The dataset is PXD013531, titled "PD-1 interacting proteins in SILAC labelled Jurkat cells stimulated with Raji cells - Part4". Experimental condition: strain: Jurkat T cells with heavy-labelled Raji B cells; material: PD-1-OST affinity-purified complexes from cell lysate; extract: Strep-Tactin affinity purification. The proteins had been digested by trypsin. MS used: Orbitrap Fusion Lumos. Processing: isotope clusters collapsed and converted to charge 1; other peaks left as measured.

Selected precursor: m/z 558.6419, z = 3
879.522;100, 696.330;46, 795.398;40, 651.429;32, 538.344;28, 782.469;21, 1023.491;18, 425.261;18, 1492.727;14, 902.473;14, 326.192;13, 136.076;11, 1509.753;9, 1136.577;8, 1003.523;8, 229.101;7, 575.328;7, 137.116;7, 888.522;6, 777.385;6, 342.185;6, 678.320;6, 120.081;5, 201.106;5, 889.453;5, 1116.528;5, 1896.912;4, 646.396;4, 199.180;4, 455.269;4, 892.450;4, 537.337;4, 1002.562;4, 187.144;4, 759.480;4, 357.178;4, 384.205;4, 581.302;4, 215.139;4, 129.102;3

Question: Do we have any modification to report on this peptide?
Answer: Yes, it carries a heavy SILAC label on K2 and a heavy SILAC label on K15.

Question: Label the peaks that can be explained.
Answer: 326.192 (y3), 425.261 (y4), 538.344 (y5), 651.429 (y6), 782.469 (y7), 879.522 (y8), 581.302 (b5), 696.330 (b6), 795.398 (b7), 892.450 (b8), 1023.491 (b9), 1136.577 (b10), 137.116 (y1-H2O), 678.320 (b6-H2O), 777.385 (b7-H2O), 201.106 (internal PM-CO), 229.101 (internal PM), 342.185 (internal PMI), 455.269 (internal PMIL)

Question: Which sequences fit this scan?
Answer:
#1 VK[Label:13C(6)15N(2)]DTEDVPMILVGNK[Label:13C(6)15N(2)] 99%

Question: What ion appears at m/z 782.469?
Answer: It is y7 at m/z 782.469: the last 7 residues (MILVGNK), charge 1+.